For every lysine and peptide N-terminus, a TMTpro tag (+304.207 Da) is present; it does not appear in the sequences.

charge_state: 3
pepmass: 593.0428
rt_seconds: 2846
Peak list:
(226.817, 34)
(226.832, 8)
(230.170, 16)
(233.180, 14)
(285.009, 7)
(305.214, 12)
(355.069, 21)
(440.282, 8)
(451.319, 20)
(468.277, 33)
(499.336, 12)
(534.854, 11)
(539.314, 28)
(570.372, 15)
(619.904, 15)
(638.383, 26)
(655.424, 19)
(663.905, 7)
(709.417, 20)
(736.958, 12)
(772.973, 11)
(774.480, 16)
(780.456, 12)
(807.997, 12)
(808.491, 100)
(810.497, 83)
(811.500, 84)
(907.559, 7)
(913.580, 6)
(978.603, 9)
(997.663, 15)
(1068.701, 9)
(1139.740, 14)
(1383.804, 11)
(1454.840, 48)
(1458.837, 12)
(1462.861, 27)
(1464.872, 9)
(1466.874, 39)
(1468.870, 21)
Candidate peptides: {"YAVAAGGKK": 0.99}
Chemical formula: C63[13C]21H140N14[15N]6O20 | Matched intensity: 31% | Cleavages seen: 6 of 8 | Source protein: Putative cytochrome B subunit (sdhC, Q6MRQ1) | Protein positions: 89-97 | Residues the ladder does not order: G6-K8
Explained peaks:
- y1, 451.32
- y4, 997.66
- y4++, 499.34
- y5, 1068.70
- y5++, 534.85
- y6, 1139.74
- y6++, 570.37
- y7++, 619.90
- y8++, 655.42
- b1, 468.28
- b2, 539.31
- b3, 638.38
- b4, 709.42
- b5, 780.46
- b8++, 663.91
- a1, 440.28
- tag ion, 305.21

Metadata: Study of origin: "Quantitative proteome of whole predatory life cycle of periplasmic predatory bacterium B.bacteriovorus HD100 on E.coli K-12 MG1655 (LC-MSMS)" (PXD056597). Derived from Bdellovibrio bacteriovorus HD100. Experimental condition: strain: HD100 and K-12 MG1655; material: cell pellet; genotype: wild type; medium: Ca/HEPES buffer. The proteins were cleaved with trypsin. Note that the instrument was Orbitrap Fusion Lumos.